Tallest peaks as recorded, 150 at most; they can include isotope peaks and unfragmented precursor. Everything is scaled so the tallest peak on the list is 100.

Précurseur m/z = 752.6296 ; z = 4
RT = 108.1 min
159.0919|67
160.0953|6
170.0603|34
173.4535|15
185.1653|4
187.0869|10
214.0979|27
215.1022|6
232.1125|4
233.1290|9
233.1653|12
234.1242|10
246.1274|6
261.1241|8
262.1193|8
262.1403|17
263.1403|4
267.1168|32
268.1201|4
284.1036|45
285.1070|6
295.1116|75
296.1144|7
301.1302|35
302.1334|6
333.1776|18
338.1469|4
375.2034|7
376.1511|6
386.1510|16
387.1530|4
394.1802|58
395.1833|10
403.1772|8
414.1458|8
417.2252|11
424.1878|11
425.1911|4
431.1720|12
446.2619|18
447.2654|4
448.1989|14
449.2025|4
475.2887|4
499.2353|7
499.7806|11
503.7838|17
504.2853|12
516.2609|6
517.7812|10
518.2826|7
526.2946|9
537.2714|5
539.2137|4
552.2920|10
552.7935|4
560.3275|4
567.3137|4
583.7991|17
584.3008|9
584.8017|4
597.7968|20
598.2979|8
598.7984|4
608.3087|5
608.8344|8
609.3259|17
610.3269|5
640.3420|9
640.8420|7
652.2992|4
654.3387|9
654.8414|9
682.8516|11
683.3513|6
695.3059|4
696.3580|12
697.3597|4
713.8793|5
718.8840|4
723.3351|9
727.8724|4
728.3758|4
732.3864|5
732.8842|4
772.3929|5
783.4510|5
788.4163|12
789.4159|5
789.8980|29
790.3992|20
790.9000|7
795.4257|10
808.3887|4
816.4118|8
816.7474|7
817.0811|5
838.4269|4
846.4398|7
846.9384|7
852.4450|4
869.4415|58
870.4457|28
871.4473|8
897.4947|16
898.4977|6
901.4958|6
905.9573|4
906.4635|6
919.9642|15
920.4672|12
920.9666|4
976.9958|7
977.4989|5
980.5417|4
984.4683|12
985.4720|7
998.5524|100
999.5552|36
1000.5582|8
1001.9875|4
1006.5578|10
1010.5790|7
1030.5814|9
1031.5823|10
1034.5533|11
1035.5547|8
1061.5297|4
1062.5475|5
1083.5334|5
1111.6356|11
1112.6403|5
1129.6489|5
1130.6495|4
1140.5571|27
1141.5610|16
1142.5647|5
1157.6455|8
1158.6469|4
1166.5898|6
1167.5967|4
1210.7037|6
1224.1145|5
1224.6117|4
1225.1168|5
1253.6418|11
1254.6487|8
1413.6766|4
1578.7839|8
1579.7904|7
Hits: {"WNFLPYRPGLVGGHC[Carbamidomethyl]IGVDPYYLADK": "firm"}
Modifications: carbamidomethylation on C15 | Formula: C142H203N35O36S | Theoretical neutral mass: 3006.4851 Da | Precursor error: +1.4 ppm | Backbone bonds with an ion: 14 of 25 | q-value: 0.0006 | Protein: Nucleotide sugar dehydrogenase (wbtE, D5RFH2) | Organism: Fusobacterium nucleatum
Ion assignments: imm W 159.0919, imm W iso1 160.0953, y2 262.1403, b2-NH3 284.1036, b2-NH3 iso1 285.1070, b2 301.1302, b2 iso1 302.1334, y3 333.1776, int NFL 375.2034, int DPY 376.1511, int PYR 417.2252, int PYY 424.1878, int PYY iso1 425.1911, b3-NH3 431.1720, y4 446.2619, y4 iso1 447.2654, b3 448.1989, b3 iso1 449.2025, int PYYL 537.2714, int DPYY 539.2137, int PYYLA 608.3087, y5 609.3259, y5 iso1 610.3269, int PYYLAD 723.3351, y6 772.3929, y22 3+ 816.4118, y22 3+ iso1 816.7474, y22 3+ iso2 817.0811, y7 869.4415, y7 iso1 870.4457, y7 iso2 871.4473, y8 984.4683, y8 iso1 985.4720, b19-NH3 2+ 1061.5297, y9 1083.5334, y10 1140.5571, y10 iso1 1141.5610, y10 iso2 1142.5647, y21-H2O 2+ 1166.5898, y22 2+ 1224.1145, y22 2+ iso1 1224.6117, y22 2+ iso2 1225.1168, y11 1253.6418, y11 iso1 1254.6487, y12 1413.6766
Probable co-eluting peptide: MYVIPLGGLEEVGK, charge 2, m/z 752.91; its peaks: b2 295.1116, b3 394.1802, y8 788.4163, y9 901.4958, y10 998.5524, y11 1111.6356, y12 1210.7037

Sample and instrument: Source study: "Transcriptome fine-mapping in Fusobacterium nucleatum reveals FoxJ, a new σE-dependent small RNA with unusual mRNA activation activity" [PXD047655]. The sample analysed here came from Fusobacterium nucleatum subsp. nucleatum ATCC 23726. Sample details: strain: ATCC 23726; material: cells; genome: NZ_CP028109.1. Cleaved with trypsin. Mass spectrometer: Orbitrap Fusion. Fragmentation method: HCD.